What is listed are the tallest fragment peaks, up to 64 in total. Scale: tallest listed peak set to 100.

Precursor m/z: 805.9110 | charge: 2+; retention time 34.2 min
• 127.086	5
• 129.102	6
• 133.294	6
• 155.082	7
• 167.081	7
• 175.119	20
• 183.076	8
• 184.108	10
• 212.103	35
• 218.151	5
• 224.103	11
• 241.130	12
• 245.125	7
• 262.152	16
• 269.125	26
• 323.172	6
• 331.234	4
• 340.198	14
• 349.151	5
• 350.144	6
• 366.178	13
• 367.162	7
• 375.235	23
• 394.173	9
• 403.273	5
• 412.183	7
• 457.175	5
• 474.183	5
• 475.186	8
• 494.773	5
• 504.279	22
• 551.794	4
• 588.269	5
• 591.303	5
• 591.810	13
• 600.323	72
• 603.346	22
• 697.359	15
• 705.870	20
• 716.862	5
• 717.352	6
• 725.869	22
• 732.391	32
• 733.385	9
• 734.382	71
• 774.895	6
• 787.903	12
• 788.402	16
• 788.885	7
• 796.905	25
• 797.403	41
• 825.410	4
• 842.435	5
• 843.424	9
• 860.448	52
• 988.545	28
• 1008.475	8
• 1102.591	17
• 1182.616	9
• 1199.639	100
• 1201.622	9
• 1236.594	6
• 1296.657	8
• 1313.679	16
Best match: [Acetyl]-TGPNPNKQEVEISR
Certainty: 0.99
PTMs: acetylation on the N-terminus; Chemical formula: C67H111N21O25; Calculated monoisotopic mass: 1609.8060 Da; Precursor mass error: +0.9 ppm; Bonds covered: 13 of 13; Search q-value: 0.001; Observed mass: 1609.807 Da; Residues whose order the peaks leave open: none
Interpreted peaks: 175.119 = y1; 262.152 = y2; 375.235 = y3; 504.279 = y4; 603.346 = y5; 732.391 = y6; 860.448 = y7; 988.545 = y8; 494.773 = y8^2+; 1102.591 = y9; 551.794 = y9^2+; 1199.639 = y10; 600.323 = y10^2+; 1313.679 = y11; 705.870 = y12^2+; 734.382 = y13^2+; 412.183 = b4; 1008.475 = b9; 1236.594 = b11; 245.125 = y2-NH3; 842.435 = y7-H2O; 843.424 = y7-NH3; 1182.616 = y10-NH3; 591.810 = y10-NH3^2+; 1296.657 = y11-NH3; 697.359 = y12-NH3^2+; 725.869 = y13-NH3^2+; 183.076 = b2-H2O; 394.173 = b4-H2O; 796.905 = precursor-H2O^2+; 797.403 = precursor-NH3^2+; 127.086 = int GP-CO; 155.082 = int GP; 184.108 = int PN-CO; 212.103 = int PN; 269.125 = int GPN; 340.198 = int PNK; 366.178 = int GPNP

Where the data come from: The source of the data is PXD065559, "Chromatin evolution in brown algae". The proteins underwent trypsin digestion. Peptides were fragmented with HCD.